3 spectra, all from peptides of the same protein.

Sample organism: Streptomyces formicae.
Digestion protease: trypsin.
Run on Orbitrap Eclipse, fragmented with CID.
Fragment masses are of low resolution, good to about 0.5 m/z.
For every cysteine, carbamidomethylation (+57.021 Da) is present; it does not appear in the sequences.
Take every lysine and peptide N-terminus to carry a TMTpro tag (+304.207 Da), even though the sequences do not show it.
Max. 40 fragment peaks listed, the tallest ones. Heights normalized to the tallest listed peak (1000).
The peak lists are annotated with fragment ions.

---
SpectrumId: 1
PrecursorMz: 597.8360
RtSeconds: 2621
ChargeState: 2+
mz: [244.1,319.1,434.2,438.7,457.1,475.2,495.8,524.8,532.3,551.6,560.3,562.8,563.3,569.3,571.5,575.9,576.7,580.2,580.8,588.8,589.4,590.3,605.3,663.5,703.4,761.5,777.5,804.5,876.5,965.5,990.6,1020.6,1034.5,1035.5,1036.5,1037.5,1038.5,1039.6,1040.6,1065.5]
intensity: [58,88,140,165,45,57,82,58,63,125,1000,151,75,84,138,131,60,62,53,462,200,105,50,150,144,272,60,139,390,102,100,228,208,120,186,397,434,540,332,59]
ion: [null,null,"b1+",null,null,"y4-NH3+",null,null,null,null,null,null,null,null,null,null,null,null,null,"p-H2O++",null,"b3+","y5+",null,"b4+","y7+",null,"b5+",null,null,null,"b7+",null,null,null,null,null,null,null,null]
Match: EGVITSER
Certainty: 99%
Lower-ranked matches: none

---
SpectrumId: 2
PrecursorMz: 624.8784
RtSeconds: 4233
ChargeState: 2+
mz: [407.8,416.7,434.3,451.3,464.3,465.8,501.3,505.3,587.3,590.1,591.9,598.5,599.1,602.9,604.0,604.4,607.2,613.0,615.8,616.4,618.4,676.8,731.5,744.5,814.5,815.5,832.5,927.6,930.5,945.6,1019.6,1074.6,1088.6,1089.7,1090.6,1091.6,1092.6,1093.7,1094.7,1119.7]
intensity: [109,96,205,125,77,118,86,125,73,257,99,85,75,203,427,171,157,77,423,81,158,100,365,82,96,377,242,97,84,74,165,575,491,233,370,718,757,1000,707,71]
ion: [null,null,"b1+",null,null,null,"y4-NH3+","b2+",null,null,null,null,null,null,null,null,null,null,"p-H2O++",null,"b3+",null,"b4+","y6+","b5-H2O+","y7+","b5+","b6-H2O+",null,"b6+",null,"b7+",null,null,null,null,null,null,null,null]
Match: EALITLER
Certainty: 99%
Lower-ranked matches: none

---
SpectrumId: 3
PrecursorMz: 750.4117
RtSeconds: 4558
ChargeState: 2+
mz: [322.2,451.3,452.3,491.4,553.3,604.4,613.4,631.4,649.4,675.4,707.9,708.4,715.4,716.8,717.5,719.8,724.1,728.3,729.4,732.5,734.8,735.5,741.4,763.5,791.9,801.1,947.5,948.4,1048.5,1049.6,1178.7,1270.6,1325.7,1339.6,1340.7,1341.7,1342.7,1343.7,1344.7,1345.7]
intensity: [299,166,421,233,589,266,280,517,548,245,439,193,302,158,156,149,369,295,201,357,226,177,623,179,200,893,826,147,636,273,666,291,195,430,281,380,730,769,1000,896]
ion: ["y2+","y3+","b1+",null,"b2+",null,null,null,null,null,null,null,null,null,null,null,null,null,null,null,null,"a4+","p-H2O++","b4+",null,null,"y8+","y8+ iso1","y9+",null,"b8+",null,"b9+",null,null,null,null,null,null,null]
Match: FTPLSAQEFR
Certainty: 99%
Lower-ranked matches: none

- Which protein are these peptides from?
  Transcriptional regulator, GntR family (KY5_7855, A0A291QN26).

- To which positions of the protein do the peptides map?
  EALITLER (49-56), EGVITSER (57-64), FTPLSAQEFR (70-79).

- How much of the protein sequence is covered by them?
  The covered part amounts to 26 of 213 residues (12%).